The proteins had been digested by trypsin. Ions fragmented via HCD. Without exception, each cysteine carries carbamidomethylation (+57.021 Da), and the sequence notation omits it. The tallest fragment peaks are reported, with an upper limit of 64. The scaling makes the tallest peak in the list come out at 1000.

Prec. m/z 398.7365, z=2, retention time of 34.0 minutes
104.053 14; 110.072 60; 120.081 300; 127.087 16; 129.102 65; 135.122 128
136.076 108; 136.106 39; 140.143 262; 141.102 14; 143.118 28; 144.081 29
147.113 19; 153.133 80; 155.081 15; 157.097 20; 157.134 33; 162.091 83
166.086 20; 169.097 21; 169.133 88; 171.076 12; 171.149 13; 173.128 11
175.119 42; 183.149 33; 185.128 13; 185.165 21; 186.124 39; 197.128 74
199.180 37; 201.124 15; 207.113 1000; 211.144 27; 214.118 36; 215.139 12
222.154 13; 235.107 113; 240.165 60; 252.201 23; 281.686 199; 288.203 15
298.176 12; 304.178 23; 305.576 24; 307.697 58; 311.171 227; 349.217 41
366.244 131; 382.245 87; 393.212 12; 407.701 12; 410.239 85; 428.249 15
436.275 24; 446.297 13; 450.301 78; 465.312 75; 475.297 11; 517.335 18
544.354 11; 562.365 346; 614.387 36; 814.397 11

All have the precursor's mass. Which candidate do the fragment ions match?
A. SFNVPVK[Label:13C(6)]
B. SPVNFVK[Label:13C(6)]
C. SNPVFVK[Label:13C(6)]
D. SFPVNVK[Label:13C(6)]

Option D. How many b and y ions does each candidate match? 5 for A, 2 for B, 2 for C and 7 for D.

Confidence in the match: 0.99
Peaks accounted for:
mz,ion
153.13,y1
252.20,y2
366.24,y3
465.31,y4
562.37,y5
281.69,y5(2+)
235.11,b2
135.12,y1-H2O
136.11,y1-NH3
349.22,y3-NH3
207.11,a2
169.13,int(PV-CO)
186.12,int(VN-CO)
197.13,int(PV)
214.12,int(VN)
311.17,int(PVN)
410.24,int(PVNV)
120.08,Imm-F